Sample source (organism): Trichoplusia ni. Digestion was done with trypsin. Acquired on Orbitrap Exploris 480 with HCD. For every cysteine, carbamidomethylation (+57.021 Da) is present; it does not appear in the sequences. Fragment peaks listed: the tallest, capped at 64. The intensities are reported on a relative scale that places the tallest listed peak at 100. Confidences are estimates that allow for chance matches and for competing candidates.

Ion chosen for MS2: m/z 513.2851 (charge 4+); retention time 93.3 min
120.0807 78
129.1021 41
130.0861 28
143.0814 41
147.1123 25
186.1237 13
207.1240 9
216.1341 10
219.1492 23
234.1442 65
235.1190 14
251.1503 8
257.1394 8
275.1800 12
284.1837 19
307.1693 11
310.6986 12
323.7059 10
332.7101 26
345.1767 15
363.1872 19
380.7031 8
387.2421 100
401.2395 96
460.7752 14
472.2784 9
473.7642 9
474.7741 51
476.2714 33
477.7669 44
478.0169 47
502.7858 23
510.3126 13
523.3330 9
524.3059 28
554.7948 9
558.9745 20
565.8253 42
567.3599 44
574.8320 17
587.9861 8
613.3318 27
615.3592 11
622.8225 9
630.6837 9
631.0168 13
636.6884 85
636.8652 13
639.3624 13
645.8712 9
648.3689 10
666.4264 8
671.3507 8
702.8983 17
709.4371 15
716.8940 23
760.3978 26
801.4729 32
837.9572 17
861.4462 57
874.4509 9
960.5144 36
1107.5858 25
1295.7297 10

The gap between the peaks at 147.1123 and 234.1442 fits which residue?
The distance between the peaks is 87.0319, which fits the residue mass of serine (S), 87.0320.

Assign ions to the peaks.
y1 +K at 147.1123, y2 +S at 234.1442, y3 +E at 363.1872, y4 +L at 476.2714, y5 +H at 613.3318, y5++ at 307.1693, y6 +F at 760.3978, y6++ at 380.7031, y7 +T at 861.4462, y8 +V at 960.5144, y9 +F at 1107.5858, y10++ +H at 622.8225, y11++ +P at 671.3507, y16+++ at 636.6884, y16++++ at 477.7669, b1 +[Carbamyl]-V at 143.0814, b6 at 709.4371, b8++ +PH at 472.2784, b11++ +FVT at 645.8712, y1-H2O at 129.1021, y1-NH3 at 130.0861, y2-H2O at 216.1341, y3-H2O at 345.1767, b11-H2O++ at 636.8652, internal PH-CO at 207.1240, internal PH at 235.1190, internal HL at 251.1503, internal PLRVT at 567.3599, immonium F at 120.0807, y16++++ 13C at 478.0169

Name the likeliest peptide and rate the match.
[Carbamyl]-VPLRVTPHFVTFHLESK
Estimated probability: 85%